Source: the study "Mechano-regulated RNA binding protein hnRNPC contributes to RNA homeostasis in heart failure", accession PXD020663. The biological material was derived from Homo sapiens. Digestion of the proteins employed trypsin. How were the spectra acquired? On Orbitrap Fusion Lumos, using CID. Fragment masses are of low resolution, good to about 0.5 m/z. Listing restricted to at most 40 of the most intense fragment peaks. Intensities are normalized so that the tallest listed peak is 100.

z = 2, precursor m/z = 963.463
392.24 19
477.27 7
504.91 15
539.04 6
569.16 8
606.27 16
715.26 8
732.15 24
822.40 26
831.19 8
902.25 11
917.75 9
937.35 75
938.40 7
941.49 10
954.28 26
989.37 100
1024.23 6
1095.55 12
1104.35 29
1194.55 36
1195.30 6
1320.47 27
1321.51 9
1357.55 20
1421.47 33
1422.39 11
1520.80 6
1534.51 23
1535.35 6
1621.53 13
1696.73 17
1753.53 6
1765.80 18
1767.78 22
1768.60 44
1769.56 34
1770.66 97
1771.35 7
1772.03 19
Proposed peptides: {"[+304.2071]-SLTSEDSAVYYC[+57.0215]AR": "almost certain, 99%"}
PTMs: a TMTpro tag on the N-terminus and carbamidomethylation on C12; Formula: C76[13C]7H129N19[15N]2O29S; Explained intensity: 63%; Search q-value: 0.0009
Marked peaks:
ion	m/z
b1	392.24
a2	477.27
y4	569.16
b3	606.27
y5-NH3	715.26
y5	732.15
b5	822.40
y6	831.19
y7	902.25
b6	937.35
b6 iso1	938.40
parent-H2O++	954.28
y8	989.37
b7	1024.23
b8	1095.55
y9	1104.35
b9	1194.55
y11	1320.47
y11 iso1	1321.51
b10	1357.55
y12	1421.47
y12 iso1	1422.39
b11	1520.80
y13	1534.51
y13 iso1	1535.35